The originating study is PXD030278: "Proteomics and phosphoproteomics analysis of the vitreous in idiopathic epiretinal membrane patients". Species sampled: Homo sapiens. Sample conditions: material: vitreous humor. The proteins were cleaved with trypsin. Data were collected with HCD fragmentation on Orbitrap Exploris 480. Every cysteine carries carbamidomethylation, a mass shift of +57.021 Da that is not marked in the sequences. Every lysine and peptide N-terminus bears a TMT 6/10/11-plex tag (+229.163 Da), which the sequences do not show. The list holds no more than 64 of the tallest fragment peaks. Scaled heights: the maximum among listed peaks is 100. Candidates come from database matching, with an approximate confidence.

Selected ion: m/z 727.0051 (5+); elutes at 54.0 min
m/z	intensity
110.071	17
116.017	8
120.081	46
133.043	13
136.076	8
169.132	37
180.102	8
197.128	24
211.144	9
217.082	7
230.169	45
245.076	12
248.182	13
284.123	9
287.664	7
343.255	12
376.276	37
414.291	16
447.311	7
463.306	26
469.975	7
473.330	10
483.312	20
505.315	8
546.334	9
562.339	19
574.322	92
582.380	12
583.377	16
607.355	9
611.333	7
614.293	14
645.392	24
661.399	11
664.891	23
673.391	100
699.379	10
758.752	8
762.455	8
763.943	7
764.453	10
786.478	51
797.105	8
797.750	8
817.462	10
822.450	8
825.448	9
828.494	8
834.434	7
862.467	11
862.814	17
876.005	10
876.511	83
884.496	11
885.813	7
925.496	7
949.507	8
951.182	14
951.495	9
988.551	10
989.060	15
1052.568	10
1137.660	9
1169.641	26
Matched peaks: 376.28 is y1 | 505.32 is y2 | 562.34 is y3 | 661.40 is y4 | 762.46 is y5 | 1169.64 is y8 | 763.94 is y9++ | 876.51 is y11++ | 988.55 is y13++ | 1052.57 is y14++ | 758.75 is y16+++ | 797.11 is y17+++ | 343.26 is b1 | 414.29 is b2 | 574.32 is b3 | 673.39 is b4 | 786.48 is b5 | 546.33 is a3 | 645.39 is a4 | 169.13 is internal PV-CO | 197.13 is internal PV | 211.14 is internal LP | 583.38 is internal PQK | 110.07 is imm. H | 120.08 is imm. F | 133.04 is imm. C(cam) | 136.08 is imm. Y | 230.17 is tag ion | 989.06 is y13++ isotope
Ranked matches:
1. IACVLPVLM(+15.99)DGIQSHPQKPFYTVGEK, 99%
Formula: C157[13C]12H271N36[15N]3O44S2; Precursor error: -0.9 ppm; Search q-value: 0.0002; Protein match: Complement component C7 (C7, P10643); Protein positions: 629-654; Neutral mass: 3629.989 Da; Residues whose order the peaks leave open: P6-M9, G11-I12, S14-H15, P16-Q17, P19-Y21